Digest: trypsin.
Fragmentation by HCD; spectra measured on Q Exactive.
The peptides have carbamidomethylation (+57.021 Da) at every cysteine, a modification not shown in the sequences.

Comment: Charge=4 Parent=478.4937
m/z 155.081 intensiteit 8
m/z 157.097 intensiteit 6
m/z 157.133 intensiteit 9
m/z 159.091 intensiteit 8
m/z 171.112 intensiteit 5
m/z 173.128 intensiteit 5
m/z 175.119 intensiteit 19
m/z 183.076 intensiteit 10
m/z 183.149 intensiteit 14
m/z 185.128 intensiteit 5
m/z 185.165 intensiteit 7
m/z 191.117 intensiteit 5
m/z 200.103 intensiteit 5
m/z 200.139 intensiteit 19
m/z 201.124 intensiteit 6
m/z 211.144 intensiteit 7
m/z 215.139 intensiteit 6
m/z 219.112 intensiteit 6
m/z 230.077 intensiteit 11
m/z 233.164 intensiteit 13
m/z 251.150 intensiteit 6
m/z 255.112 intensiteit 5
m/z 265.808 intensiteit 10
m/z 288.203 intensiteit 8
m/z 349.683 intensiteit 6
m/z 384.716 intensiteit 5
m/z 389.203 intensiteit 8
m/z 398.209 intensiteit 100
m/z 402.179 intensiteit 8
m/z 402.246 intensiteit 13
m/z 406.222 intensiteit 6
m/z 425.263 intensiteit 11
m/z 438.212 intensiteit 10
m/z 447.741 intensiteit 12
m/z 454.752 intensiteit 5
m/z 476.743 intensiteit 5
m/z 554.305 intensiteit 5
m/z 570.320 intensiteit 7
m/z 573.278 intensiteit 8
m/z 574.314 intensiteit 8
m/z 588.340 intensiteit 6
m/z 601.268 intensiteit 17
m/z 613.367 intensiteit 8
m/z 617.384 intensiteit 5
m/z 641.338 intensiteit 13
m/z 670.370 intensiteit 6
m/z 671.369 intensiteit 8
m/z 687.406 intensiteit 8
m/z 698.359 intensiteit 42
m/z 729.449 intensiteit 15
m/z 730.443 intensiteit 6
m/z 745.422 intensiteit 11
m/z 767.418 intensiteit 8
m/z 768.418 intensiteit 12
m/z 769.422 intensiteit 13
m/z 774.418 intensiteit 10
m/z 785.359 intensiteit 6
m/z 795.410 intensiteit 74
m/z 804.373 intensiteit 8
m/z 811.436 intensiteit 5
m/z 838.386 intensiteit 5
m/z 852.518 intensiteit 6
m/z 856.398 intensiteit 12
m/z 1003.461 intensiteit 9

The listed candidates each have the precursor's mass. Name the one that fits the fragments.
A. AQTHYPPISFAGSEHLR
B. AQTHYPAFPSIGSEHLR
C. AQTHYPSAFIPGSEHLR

Answer: C

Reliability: firm, 99%
Ion assignments: 175.119 = y1, 288.203 = y2, 425.263 = y3, 554.305 = y4, 641.338 = y5, 698.359 = y6, 349.683 = y6^2, 795.410 = y7, 398.209 = y7^2, 265.808 = y7^3, 454.752 = y8^2, 200.103 = b2, 438.212 = b4, 601.268 = b5, 785.359 = b7, 856.398 = b8, 1003.461 = b9, 389.203 = y7-18^2, 183.076 = b2-17, 838.386 = b8-18, 573.278 = a5, 155.081 = internal PG, 183.149 = internal IP-28, 191.117 = internal AF-28, 211.144 = internal IP, 219.112 = internal AF, 251.150 = internal HL, 402.179 = internal THY